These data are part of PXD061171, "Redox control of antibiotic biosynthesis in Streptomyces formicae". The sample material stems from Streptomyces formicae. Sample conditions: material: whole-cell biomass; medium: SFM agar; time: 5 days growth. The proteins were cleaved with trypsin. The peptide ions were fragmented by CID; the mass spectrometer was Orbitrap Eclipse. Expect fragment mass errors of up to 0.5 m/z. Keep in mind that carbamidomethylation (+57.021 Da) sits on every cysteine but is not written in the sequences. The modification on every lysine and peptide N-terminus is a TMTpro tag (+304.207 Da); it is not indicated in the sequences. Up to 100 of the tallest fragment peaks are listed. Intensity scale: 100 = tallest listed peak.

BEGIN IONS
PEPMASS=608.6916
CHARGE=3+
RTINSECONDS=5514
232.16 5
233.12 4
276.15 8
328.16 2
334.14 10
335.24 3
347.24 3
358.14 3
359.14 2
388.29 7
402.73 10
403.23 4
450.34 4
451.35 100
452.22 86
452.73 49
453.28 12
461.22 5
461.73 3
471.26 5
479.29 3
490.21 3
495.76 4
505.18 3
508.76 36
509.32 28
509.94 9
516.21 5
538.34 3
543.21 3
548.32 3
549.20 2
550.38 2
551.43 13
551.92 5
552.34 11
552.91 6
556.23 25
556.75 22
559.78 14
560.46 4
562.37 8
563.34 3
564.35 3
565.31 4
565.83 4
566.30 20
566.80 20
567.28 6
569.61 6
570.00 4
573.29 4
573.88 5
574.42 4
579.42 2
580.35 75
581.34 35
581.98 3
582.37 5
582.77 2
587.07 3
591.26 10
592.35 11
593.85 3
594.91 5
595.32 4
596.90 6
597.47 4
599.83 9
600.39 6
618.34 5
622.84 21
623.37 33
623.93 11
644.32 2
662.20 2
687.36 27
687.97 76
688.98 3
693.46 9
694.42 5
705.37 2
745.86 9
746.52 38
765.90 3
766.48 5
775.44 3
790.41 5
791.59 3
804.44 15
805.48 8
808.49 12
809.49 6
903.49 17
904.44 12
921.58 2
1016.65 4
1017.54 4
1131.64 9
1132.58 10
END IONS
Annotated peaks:
402.73 → b(5)^2+
451.35 → y(1)
452.73 → b(6)^2+
508.76 → b(7)^2+
562.37 → y(2)-H2O
566.30 → b(8)^2+
580.35 → y(2)
581.34 → y(2) iso1
600.39 → b(3)-H2O
618.34 → b(3)
622.84 → b(9)^2+
693.46 → y(3)
694.42 → y(3) iso1
804.44 → b(5)
805.48 → b(5) iso1
808.49 → y(4)
809.49 → y(4) iso1
903.49 → b(6)
904.44 → b(6) iso1
921.58 → y(5)
1016.65 → b(7)
1131.64 → b(8)
Best candidate: EAIDAVLDLEK
Confidence: 0.99
Mods: only the fixed ones
Calculated mass: 1823.0537 Da
Precursor error: -0.4 ppm
Explained intensity: 40%
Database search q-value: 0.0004
Precursor neutral mass: 1823.053 Da
Order not shown by the fragments: E1-I3, D4-A5